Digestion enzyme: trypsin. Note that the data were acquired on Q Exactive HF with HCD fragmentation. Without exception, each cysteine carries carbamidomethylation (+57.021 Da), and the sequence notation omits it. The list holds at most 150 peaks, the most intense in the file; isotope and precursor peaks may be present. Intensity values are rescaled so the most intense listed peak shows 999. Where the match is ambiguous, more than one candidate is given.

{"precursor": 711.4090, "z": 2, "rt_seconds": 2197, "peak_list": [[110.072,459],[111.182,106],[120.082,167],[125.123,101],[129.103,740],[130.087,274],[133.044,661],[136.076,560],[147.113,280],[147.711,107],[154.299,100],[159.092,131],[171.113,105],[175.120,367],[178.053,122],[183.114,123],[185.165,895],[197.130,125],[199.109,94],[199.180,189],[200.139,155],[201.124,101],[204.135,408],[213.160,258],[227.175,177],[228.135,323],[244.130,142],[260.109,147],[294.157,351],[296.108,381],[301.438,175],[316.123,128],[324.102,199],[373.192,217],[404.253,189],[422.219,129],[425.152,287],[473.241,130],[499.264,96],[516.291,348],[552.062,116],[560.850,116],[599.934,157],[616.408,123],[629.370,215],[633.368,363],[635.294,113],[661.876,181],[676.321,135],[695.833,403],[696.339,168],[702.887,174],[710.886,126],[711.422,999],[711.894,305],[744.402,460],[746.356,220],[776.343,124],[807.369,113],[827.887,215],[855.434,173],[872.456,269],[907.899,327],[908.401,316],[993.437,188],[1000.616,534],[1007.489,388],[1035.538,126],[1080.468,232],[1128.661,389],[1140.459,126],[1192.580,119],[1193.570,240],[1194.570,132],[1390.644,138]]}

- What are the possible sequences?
  VGHQGDIVLVSGIK
Confidence: 99%

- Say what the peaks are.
  y1 +K = 147.113, y4 +SGI = 404.253, y6 +LV = 616.408, y10 = 1000.616, y11 +Q = 1128.661, y12(2+) +H = 633.368, y13(2+) +G = 661.876, b3 +VGH = 294.157, b4 +Q = 422.219, y1-NH3 = 130.087, a2 = 129.103, internal-VSG = 244.130, imm. H = 110.072

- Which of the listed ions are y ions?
  y1, y4, y6, y10, y11, y12 and y13.

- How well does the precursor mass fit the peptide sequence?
  Error -0.3 ppm vs. calculated m/z 711.4092.

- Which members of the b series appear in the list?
  b3 and b4.